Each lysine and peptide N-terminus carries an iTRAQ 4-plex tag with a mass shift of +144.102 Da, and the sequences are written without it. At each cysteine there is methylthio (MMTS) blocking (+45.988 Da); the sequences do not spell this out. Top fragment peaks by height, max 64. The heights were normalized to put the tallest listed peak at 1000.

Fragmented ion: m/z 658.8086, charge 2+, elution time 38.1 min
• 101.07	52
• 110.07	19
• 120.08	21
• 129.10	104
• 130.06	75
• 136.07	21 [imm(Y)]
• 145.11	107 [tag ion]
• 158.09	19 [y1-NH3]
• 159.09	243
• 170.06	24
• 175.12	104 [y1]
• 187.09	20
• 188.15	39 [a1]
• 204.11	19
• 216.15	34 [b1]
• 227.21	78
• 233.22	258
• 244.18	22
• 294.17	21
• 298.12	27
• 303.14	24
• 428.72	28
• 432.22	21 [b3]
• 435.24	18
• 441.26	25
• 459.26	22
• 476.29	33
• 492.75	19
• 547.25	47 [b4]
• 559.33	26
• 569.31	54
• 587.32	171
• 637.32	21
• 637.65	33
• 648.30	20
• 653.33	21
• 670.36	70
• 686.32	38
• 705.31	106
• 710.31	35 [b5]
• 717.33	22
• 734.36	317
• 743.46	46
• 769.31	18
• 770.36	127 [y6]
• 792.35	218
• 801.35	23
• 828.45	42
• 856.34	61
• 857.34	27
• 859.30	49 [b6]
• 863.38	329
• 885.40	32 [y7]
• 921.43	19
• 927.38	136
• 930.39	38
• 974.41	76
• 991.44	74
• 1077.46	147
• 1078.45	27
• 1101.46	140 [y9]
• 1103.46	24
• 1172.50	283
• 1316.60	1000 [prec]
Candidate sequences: {"ASEDYCLAVR": "90%"}
Modified residues: only the fixed ones
Matched intensity: 33%
Observed mass: 1315.603 Da
Order not shown by the fragments: S2-E3, L7-V9

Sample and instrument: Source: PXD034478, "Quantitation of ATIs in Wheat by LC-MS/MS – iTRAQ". The study covers Triticum aestivum and Triticum turgidum subsp. durum. Sample details: material: wholemeal flour (grain); extract: total extractable protein (50% 1-propanol, Tris-HCl, DTT), tryptic peptides; itraq mix: control cultivar (114, 116) and ATI-silenced line (115, 117). Proteolysis: trypsin. Instrument = Q Exactive HF.